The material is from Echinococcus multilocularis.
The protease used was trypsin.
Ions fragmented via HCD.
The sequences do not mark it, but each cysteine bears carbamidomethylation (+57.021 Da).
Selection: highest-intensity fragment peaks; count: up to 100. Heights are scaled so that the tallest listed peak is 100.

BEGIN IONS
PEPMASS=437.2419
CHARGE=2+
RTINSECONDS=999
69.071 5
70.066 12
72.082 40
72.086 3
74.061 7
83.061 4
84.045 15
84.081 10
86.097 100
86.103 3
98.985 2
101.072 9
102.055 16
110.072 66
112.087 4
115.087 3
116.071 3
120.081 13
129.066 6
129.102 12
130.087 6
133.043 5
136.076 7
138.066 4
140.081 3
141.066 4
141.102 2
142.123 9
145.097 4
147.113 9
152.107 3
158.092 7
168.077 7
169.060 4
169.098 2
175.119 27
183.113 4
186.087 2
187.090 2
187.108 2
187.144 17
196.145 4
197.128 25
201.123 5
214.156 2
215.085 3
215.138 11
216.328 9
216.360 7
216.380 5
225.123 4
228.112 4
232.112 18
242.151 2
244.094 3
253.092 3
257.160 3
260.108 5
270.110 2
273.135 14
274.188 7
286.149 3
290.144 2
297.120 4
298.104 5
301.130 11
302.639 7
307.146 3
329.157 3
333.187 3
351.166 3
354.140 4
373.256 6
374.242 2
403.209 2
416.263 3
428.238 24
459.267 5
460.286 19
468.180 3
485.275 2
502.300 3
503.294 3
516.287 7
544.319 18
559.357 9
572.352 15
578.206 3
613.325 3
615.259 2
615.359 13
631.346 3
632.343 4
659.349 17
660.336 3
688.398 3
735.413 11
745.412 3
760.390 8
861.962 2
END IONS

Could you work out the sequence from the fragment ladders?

The precursor at m/z 437.2419 with charge 2+ has a neutral mass of 872.469 Da.

We read the y series from the C-terminus, starting from water plus a proton (19.018):
y1 175.119: +156.101 = R
y2 274.188: +99.069 = V
y3 373.256: +99.068 = V
y4 460.286: +87.030 = S
y5 559.357: +99.071 = V
y6 688.398: +129.041 = E
Difference between MH+ and the last y ion: 185.08 = possibly A + N, or G + Q

Result: <185.08>EVSVVR, incomplete where a mass is shown.

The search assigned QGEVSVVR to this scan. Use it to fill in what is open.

185.08: QG, 185.080 by calculation
Calculated mass 872.472 Da; observed 872.469 Da.

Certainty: confident
Explained peaks:
ion	m/z
immonium V	72.08
immonium E-H2O	84.05
a1	101.07
immonium E	102.06
immonium R-NH3	112.09
a2	158.09
b2-H2O	168.08
b2-NH3	169.06
y1	175.12
b2	186.09
y2-NH3	257.16
y2	274.19
b3-H2O	297.12
b3-NH3	298.10
y3	373.26
precursor-H2O²⁺	428.24
y4	460.29
y5	559.36
y6	688.40